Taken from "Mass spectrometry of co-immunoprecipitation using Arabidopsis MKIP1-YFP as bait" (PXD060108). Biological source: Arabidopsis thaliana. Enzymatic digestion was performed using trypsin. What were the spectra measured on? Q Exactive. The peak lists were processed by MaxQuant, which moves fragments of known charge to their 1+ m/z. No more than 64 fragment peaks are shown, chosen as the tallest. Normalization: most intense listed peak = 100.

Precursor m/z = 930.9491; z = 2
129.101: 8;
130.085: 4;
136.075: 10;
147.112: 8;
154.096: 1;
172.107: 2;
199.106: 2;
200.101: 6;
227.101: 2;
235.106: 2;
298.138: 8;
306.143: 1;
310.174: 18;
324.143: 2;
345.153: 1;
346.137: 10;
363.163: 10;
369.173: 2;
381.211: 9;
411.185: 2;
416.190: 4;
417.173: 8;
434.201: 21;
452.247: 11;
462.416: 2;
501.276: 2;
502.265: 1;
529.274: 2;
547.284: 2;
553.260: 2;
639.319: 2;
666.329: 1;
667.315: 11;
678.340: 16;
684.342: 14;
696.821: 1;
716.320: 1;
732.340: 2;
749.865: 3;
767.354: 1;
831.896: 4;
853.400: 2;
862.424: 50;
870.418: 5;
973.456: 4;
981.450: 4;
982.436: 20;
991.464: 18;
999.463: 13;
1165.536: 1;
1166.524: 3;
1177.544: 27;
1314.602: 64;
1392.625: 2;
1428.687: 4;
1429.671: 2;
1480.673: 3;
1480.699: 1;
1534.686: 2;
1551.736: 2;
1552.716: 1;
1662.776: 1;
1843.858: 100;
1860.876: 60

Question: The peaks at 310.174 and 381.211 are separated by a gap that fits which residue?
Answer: The spacing comes out at 71.037. That corresponds to alanine (A), residue mass 71.037.

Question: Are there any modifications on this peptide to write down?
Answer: Modifications to report: none.

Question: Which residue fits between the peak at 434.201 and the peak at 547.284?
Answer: The gap is 113.083, which matches leucine or isoleucine (L/I), residue mass 113.084.

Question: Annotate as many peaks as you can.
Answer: 147.11 [y1], 310.17 [y2], 381.21 [y3], 452.25 [y4], 678.34 [y6], 862.42 [y8], 991.46 [y9], 1177.54 [y10], 1314.60 [y11], 749.87 [y13++], 200.10 [b2], 363.16 [b3], 434.20 [b4], 547.28 [b5], 684.34 [b6], 870.42 [b7], 999.46 [b8], 1480.67 [b13], 129.10 [y1-H2O], 130.09 [y1-NH3], 973.46 [y9-H2O], 1480.70 [y13-H2O], 345.15 [b3-H2O], 346.14 [b3-NH3], 416.19 [b4-H2O], 417.17 [b4-NH3], 529.27 [b5-H2O], 666.33 [b6-H2O], 667.32 [b6-NH3], 853.40 [b7-NH3], 981.45 [b8-H2O], 982.44 [b8-NH3], 1165.54 [b10-H2O], 1166.52 [b10-NH3], 1534.69 [b14-NH3], 767.35 [b14-H2O++], 172.11 [a2], 1860.88 [parent], 199.11 [internal-EP-CO], 227.10 [internal-EP], 235.11 [internal-AY], 298.14 [internal-PEA], 306.14 [internal-AYA], 324.14 [internal-HW], 369.17 [internal-PEAA], 411.19 [internal-EPSP], 553.26 [internal-PSPEAA], 136.08 [immonium Y]

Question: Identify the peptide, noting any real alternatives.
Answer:
1) QAYAIHWEPSPEAAYK | firm

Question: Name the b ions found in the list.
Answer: b2, b3, b4, b5, b6, b7, b8 and b13.

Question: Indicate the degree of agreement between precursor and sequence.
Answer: Theory gives m/z 930.9494; the error is then -0.3 ppm.

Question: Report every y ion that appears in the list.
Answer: y1, y2, y3, y4, y6, y8, y9, y10, y11 and y13.

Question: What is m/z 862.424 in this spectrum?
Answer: The ion y8 gives the peak at m/z 862.424; it corresponds to the last 8 residues (PSPEAAYK), charge 1+.